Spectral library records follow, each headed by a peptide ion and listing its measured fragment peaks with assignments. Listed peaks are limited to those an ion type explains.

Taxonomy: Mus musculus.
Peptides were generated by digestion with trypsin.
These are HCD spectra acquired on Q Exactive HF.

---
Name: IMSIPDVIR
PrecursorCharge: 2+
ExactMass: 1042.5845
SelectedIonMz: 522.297
mass: [158.092, 173.129, 175.118, 185.091, 201.123, 213.086, 217.136, 219.079, 245.131, 271.176, 288.202, 300.180, 312.154, 314.151, 332.163, 387.270, 425.237, 582.319, 599.349, 799.464, 930.505]
intensity: [9, 17, 56, 4, 10, 15, 80, 4, 28, 8, 9, 5, 20, 33, 14, 48, 4, 15, 91, 100, 22]
ann: ["y1-NH3", "int. SI-CO", "y1", "int. PD-CO", "int. SI", "int. PD", "a2", "int. MS", "b2", "y2-NH3", "y2", "y5^2", "int. PDV", "b3-H2O", "b3", "y3", "int. IPDV", "y5-NH3", "y5", "y7", "y8"]
How sure: 0.99